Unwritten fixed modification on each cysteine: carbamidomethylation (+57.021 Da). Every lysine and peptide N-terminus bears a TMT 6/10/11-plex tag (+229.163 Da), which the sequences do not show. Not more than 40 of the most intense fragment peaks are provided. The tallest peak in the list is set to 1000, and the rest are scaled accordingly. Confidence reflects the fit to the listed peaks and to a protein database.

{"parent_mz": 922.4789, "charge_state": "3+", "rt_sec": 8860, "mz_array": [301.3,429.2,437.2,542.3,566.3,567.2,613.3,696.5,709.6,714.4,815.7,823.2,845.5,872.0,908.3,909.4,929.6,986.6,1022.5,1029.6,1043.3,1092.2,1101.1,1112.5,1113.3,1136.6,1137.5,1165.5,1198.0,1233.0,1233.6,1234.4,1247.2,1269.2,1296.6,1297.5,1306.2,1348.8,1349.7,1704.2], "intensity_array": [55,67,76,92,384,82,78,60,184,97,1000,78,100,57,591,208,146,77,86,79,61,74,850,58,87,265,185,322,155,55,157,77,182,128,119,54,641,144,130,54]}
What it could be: {"AAGLATMIATMRPDIDNLDEYVR": "near certain"}
Monoisotopic mass: 2764.4091 Da
Error: +2.1 ppm
Intensity explained: 77%
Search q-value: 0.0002
Protein match: Splicing factor 3B subunit 1 (PAPYR_8984, A0ABQ8UEZ7)
Taxon: Paratrimastix pyriformis
Residues the ladder does not order: I8-A9, T10-R12, P13-D14, Y21-V22
Fragment ions: 815.7 [b_14^2+], 1101.1 [b_19^2+], 908.3 [y_7], 566.3 [y_4], 1165.5 [b_20^2+], 1136.6 [y_9], 909.4 [y_7 M+1], 1137.5 [y_9 M+1], 709.6 [b_12^2+], 1198.0 [y_21^2+], 929.6 [b_16^2+], 1348.8 [y_11], 1349.7 [y_11 M+1], 1296.6 [b_22^2+], 845.5 [b_7], 714.4 [b_6], 542.3 [b_4], 567.2 [y_4 M+1], 1029.6 [b_9], 613.3 [b_5], 986.6 [b_17^2+], 437.2 [y_3], 429.2 [b_3], 1043.3 [b_18^2+], 696.5 [b_6-H2O], 872.0 [b_15^2+], 301.3 [b_1], 1233.0 [y_22^2+]

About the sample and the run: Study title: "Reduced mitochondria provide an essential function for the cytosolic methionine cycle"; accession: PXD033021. Derived from Paratrimastix pyriformis. Recorded for this sample: material: cells; tmt channels: differential centrifugation subcellular fractions (LOPIT). The sample was digested using trypsin. Setup: Orbitrap Fusion, CID. Fragment tolerance: 0.5 m/z.